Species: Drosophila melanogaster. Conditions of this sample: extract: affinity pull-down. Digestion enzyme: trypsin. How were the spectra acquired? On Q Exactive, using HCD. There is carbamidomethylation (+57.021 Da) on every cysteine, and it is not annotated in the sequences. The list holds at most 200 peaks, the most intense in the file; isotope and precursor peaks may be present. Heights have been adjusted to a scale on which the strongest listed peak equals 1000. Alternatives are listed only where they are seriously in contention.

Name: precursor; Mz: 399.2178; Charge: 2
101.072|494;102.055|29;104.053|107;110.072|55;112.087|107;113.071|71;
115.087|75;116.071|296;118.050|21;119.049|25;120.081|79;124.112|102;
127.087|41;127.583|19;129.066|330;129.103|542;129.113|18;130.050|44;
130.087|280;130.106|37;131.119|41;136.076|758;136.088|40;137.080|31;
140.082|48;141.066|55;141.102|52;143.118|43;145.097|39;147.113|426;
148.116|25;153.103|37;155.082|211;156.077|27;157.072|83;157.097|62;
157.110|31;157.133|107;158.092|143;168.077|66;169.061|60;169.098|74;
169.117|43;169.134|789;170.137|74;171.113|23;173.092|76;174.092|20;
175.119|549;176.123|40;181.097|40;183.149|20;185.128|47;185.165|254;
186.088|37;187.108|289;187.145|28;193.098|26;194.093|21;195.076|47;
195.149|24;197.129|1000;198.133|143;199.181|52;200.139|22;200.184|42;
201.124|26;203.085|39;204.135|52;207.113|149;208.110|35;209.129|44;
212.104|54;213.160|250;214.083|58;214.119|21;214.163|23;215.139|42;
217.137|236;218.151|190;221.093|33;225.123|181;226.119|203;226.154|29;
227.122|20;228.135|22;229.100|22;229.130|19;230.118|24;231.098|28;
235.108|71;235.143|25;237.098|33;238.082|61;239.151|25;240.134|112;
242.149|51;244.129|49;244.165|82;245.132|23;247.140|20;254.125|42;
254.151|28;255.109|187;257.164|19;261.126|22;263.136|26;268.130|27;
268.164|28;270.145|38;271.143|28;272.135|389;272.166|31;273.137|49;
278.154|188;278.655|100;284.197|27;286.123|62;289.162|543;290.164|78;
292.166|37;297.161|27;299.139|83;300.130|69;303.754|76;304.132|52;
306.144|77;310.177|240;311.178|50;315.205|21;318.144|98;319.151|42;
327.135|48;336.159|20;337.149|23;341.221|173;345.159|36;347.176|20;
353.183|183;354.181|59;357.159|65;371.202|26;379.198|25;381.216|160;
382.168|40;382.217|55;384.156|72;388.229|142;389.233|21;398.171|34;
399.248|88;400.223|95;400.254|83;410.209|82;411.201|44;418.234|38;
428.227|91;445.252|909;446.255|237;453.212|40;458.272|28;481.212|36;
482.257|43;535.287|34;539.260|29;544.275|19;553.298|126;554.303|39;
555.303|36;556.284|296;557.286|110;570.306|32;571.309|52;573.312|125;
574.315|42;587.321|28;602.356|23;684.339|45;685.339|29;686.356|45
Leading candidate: [Gln->pyro-Glu]-QIQGVNR (0.99)
Mods: cyclisation to pyroglutamate on the N-terminus | Explained intensity: 34% | Backbone bonds with an ion: 5 of 6 | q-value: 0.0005 | Protein: Nascent polypeptide-associated complex subunit alpha (Nacalpha, Q94518) | Location: 87-93 | Residues the ladder does not order: Q1-I2
Assigned peaks: a_2 at 197.129, y_4 at 445.252, y_1 at 175.119, y_2 at 289.162, imm Q at 101.072, y_2-NH3 at 272.135, y_5-NH3 at 556.284, y_4 13C at 446.255, b_3 at 353.183, b_2 at 225.123, b_2-H2O at 207.113, y_1-NH3 at 158.092, a_2 13C at 198.133, y_3 at 388.229, y_5 at 573.312, y_5-NH3 13C at 557.286, imm R-NH3 at 112.087, y_4-NH3 at 428.227, y_2 13C at 290.164, y_2-NH3 13C at 273.137, y_5 13C at 574.315, y_1 13C at 176.123, y_1-H2O at 157.110, internal-GVN at 271.143, y_3-NH3 at 371.202, y_3 13C at 389.233, b_3-NH3 at 336.159, imm R at 129.113